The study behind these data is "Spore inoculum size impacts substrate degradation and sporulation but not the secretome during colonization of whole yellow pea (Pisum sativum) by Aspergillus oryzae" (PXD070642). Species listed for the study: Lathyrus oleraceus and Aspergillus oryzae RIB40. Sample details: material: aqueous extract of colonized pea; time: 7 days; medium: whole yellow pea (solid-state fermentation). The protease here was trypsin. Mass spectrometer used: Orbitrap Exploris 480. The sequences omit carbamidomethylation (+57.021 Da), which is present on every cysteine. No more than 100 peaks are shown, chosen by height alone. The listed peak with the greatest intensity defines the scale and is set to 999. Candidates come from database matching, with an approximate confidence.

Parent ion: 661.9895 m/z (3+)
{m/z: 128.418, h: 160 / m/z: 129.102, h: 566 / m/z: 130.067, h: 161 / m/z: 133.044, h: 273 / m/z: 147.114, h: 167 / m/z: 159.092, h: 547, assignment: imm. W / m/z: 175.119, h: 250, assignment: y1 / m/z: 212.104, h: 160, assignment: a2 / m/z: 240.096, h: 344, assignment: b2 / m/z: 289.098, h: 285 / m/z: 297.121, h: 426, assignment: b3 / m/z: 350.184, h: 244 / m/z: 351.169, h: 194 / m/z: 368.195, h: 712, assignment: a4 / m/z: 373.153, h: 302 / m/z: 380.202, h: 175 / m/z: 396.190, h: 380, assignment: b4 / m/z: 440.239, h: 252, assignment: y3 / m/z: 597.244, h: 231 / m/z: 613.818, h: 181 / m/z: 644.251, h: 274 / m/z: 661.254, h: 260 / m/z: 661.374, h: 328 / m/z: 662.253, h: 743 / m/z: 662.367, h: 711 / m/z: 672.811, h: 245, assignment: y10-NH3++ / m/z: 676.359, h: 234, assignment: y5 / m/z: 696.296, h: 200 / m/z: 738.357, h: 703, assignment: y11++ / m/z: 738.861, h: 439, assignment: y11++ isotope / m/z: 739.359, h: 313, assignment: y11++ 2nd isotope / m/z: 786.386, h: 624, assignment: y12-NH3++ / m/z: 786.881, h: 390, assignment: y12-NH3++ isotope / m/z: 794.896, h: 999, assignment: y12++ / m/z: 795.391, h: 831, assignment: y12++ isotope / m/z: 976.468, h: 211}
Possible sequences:
1. (pyro)-QQGVLNQEQWNHVHQR	very strong
Modified residues: cyclisation to pyroglutamate on the N-terminus
Elemental formula: C85H126N30O26
Theoretical neutral mass: 1982.9460 Da
Explained intensity: 58%
Bond coverage: 7 of 15
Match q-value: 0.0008
Source protein: DNA, SC113 (AO090113000146, Q2U5H0)
Protein positions: 269-284
Observed mass: 1982.947 Da